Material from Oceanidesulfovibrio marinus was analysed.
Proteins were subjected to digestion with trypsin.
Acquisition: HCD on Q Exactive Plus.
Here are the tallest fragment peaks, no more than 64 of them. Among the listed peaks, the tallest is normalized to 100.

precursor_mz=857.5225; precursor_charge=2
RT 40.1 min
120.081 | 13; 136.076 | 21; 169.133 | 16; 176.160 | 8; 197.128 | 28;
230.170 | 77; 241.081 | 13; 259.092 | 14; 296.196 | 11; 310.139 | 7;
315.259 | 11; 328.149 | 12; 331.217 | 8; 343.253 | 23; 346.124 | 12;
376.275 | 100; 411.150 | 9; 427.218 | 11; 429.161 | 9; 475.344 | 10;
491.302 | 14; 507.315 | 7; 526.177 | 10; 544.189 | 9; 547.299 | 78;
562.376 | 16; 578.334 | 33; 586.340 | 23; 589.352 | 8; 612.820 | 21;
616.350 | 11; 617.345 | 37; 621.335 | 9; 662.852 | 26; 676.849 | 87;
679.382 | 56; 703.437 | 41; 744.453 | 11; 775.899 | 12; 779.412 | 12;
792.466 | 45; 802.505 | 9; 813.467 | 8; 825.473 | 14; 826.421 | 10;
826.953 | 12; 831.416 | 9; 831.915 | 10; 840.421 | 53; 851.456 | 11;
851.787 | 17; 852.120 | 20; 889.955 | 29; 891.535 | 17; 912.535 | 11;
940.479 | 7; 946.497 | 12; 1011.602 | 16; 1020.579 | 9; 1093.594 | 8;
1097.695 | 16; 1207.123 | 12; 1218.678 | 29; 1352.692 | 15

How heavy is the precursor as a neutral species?
Evaluating 2 × (m/z − 1.00728) gives 1713.030 Da.

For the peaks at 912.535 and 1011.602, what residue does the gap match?
Observed difference: 99.067. Matching residue: valine (V). Residue mass: 99.068.

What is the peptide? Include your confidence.
- (tmt)-TTGQPVVVPVMK(tmt) (very strong, 99%)

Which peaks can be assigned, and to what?
y1+ (376.28); y2+ (507.32); y4+ (703.44); y5+ (802.51); y8+ (1097.70); b1+ (331.22); b4+ (617.35); b6+ (813.47); b7+ (912.54); b8+ (1011.60); y3-NH3+ (589.35); cleaved tag (230.17)

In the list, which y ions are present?
y1, y2, y4, y5 and y8.

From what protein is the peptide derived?
GAF domain-containing protein (DQK91_13385, A0A6P1ZES4), residues 91 to 102.

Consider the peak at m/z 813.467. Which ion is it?
m/z 813.467 is identified as b6+, representing the first 6 residues (TTGQPV), charge 1+.

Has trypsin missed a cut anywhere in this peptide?
Count: 0.